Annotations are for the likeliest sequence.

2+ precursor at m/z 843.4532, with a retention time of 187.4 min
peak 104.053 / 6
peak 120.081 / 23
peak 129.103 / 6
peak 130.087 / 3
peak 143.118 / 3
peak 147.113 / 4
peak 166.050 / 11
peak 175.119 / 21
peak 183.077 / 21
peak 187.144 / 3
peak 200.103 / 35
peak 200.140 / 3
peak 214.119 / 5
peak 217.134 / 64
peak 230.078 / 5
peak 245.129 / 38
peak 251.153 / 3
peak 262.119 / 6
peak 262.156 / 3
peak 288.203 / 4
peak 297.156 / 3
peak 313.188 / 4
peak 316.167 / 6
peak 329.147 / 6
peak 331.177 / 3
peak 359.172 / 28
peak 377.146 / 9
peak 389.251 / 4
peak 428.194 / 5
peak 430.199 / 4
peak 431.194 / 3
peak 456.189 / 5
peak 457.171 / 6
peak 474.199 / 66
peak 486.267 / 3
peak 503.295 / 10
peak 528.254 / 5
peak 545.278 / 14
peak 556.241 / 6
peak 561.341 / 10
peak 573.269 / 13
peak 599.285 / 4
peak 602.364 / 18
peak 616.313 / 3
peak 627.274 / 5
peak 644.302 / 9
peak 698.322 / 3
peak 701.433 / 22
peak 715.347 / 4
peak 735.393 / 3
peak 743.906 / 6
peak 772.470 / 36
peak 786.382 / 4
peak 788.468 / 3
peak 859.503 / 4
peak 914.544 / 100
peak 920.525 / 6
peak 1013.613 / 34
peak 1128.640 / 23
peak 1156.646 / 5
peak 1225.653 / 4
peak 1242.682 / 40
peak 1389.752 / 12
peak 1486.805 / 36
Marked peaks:
m/z 175.119: y1
m/z 288.203: y2
m/z 389.251: y3
m/z 503.295: y4
m/z 602.364: y5
m/z 701.433: y6
m/z 772.470: y7
m/z 914.544: y9
m/z 1013.613: y10
m/z 1128.640: y11
m/z 1242.682: y12
m/z 1389.752: y13
m/z 1486.805: y14
m/z 743.906: y14++
m/z 200.103: b2
m/z 297.156: b3
m/z 486.267: y4-NH3
m/z 1225.653: y12-NH3
m/z 735.393: y14-NH3++
m/z 183.077: b2-NH3
m/z 214.119: int(VN)
m/z 217.134: int(PF-CO)
m/z 230.078: int(ND)
m/z 245.129: int(PF)
m/z 262.119: int(FN)
m/z 313.188: int(VVN)
m/z 329.147: int(NDV)
m/z 359.172: int(PFN)
m/z 377.146: int(FND)
m/z 474.199: int(PFND)
m/z 573.269: int(PFNDV)
m/z 644.302: int(PFNDVA)
m/z 120.081: Imm-F
Peptide call: AQPFNDVAAAVVNTLR
Match confidence: firm
Alternative assignments: none found
Calculated monoisotopic mass: 1684.8897 Da
Share of listed intensity explained: 82%
Bonds covered: 13 of 15
Protein's organism: Bordetella bronchiseptica
Measured neutral mass: 1684.892 Da

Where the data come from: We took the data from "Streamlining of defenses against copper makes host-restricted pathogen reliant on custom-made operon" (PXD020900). Taxon: Bordetella bronchiseptica. Sample details: material: cells; medium: Stainer-Scholte medium. The digest was prepared with trypsin. Run on Q Exactive.